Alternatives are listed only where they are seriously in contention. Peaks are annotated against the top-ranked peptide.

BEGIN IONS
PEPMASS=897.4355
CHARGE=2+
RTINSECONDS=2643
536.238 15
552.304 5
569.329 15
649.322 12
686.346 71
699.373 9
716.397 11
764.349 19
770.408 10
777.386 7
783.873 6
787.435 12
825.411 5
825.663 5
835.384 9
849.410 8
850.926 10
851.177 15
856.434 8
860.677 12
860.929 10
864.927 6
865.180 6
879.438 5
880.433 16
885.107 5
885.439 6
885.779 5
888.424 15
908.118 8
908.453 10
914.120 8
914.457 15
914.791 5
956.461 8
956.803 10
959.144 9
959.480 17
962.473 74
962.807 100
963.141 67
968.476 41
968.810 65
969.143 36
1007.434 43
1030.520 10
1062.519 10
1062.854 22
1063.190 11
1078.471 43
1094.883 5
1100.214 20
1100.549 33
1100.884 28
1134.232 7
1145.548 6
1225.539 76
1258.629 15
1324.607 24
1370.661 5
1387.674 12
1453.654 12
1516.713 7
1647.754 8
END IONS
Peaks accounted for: 1225.539 -> y(11), 1007.434 -> y(9), 1078.471 -> y(10), 1324.607 -> y(12), 764.349 -> y(6), 959.480 -> b(9), 569.329 -> b(5), 888.424 -> prec-H2O++, 536.238 -> y(4), 1258.629 -> b(12), 787.435 -> b(7), 1387.674 -> b(13), 649.322 -> y(5), 1453.654 -> y(13), 716.397 -> b(6), 1030.520 -> b(10), 770.408 -> b(7)-NH3, 835.384 -> y(7), 699.373 -> b(6)-NH3, 1647.754 -> b(15), 1516.713 -> b(14), 783.873 -> y(14)++, 885.439 -> b(8)-NH3, 1145.548 -> b(11), 552.304 -> b(5)-NH3
Top hit: LNIEVFADGADIEEMK [secure, 99%]
Modified residues: none | Monoisotopic mass: 1792.8553 Da | Mass error: +0.6 ppm | Intensity explained: 35% | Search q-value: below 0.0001 | From protein: Transaldolase (GO814_13975, A0A5A8VMD0) | Protein positions: 4-19

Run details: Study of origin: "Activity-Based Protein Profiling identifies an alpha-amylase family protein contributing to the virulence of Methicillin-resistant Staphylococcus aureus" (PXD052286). Species of origin: Staphylococcus aureus. The sample: strain: USA300 JE2; material: cells; medium: tryptic soy agar with 100 mM MgCl2; time: 24 h growth; extract: streptavidin enrichment of probe-labelled proteins. The digestion used trypsin. Spectra were acquired by CID fragmentation; the instrument was LTQ Orbitrap.